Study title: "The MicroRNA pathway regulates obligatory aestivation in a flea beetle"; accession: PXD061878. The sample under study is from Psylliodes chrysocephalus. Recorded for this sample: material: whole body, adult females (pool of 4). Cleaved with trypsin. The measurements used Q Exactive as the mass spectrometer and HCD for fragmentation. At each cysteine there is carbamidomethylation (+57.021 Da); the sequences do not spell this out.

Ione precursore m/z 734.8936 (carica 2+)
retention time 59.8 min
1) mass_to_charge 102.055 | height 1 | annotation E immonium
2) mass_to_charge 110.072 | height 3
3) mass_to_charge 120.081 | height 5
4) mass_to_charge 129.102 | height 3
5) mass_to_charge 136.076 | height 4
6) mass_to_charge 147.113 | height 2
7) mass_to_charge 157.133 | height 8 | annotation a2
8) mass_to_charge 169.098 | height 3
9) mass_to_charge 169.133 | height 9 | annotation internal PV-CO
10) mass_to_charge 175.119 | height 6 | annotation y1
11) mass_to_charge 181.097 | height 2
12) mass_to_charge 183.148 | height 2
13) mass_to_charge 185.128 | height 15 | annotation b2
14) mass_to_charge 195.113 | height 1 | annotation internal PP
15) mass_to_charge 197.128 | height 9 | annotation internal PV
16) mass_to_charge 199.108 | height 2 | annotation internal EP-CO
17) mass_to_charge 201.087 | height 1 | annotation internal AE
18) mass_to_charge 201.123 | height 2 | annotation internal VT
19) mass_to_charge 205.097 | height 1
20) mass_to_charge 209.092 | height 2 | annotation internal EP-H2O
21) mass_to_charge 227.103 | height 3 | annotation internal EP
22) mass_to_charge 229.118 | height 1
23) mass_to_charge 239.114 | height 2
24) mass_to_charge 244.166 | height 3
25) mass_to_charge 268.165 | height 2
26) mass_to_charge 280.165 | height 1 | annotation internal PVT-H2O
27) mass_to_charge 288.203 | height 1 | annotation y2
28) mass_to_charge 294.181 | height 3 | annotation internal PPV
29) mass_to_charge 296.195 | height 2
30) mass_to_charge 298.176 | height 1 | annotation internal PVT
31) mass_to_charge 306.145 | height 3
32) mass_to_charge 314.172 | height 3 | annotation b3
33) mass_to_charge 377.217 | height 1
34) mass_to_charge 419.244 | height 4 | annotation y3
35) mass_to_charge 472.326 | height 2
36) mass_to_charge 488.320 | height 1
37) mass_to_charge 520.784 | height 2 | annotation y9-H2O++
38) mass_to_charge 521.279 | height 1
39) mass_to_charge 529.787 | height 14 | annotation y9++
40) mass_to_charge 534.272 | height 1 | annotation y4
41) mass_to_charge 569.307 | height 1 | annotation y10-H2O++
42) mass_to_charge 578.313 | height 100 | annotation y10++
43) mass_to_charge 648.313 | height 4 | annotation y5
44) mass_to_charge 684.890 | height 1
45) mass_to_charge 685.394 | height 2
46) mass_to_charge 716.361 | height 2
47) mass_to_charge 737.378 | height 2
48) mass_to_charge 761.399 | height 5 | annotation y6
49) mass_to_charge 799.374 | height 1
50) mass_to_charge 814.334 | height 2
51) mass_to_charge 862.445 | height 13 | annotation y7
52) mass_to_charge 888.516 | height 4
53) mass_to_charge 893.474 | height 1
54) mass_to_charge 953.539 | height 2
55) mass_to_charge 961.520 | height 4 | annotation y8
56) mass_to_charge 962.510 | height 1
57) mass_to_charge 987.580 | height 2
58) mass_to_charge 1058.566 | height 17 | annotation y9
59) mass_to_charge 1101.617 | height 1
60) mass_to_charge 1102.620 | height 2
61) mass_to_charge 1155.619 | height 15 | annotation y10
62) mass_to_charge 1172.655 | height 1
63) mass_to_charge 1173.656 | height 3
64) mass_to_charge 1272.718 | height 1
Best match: LAEPPVTLNDMLR
Conf.: 0.99
Mods: none
Error: -2.0 ppm
Share of listed intensity explained: 78%
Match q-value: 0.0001
Protein: vesicle-fusing ATPase (PSYICH_LOCUS7546, A0A9P0CSH2)
Position in protein: 396-408
Protein's organism: Psylliodes chrysocephalus